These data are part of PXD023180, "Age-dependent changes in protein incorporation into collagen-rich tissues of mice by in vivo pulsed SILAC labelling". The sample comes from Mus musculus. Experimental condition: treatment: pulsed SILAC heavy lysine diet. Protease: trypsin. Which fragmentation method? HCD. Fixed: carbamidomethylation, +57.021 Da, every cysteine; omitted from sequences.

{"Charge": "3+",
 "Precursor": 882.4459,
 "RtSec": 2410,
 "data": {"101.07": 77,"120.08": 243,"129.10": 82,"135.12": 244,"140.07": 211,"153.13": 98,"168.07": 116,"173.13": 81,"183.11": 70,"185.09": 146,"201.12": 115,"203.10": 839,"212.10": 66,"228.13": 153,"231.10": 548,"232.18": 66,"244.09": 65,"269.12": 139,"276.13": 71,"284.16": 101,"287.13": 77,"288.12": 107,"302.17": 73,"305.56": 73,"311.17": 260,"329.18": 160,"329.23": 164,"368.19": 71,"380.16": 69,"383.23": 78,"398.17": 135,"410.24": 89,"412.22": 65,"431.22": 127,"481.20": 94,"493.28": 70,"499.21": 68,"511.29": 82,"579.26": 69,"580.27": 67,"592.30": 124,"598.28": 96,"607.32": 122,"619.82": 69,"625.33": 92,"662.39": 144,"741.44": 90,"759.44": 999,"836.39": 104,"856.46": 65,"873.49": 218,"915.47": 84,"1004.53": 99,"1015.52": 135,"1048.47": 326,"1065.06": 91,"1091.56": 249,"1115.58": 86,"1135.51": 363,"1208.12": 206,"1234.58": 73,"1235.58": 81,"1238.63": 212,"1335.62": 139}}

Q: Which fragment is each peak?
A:
- y1+, 153.13
- y3+, 431.22
- y5+, 662.39
- y6+, 759.44
- y7+, 873.49
- y8+, 1004.53
- y9+, 1091.56
- y10+, 1238.63
- y10++, 619.82
- y15++, 915.47
- y17++, 1015.52
- y18++, 1065.06
- y19++, 1115.58
- y22++, 1208.12
- b2+, 231.10
- b3+, 288.12
- y1-H2O+, 135.12
- y6-H2O+, 741.44
- y7-NH3+, 856.46
- b5-H2O+, 398.17
- b6-H2O+, 499.21
- b7-H2O+, 598.28
- a2+, 203.10
- internal TV-CO, 173.13
- internal TV-H2O, 183.11
- internal TV, 201.12
- internal NP, 212.10
- internal QV, 228.13
- internal PK(+6.02), 232.18
- internal DQ, 244.09
- internal TVT-H2O, 284.16
- internal GGAT, 287.13
- internal TVT, 302.17
- internal GATV, 329.18
- internal PPK(+6.02), 329.23
- internal PPK(+6.02)YD, 607.32
- Imm-Q, 101.07
- Imm-F, 120.08

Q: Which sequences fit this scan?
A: TEGGATVTVK(+6.02)DDQVFSMNPPK(+6.02)YDK(+6.02)
Conf.: high, 99%

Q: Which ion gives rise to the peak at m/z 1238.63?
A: Peak at m/z 1238.63, assigned y10+: the last 10 residues (FSMNPPKYDK), charge 1+.

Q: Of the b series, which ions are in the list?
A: b2 and b3.

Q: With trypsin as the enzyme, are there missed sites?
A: Missed sites: 0.

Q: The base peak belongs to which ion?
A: The m/z 759.44 peak is y6+, meaning the last 6 residues (PPKYDK), charge 1+.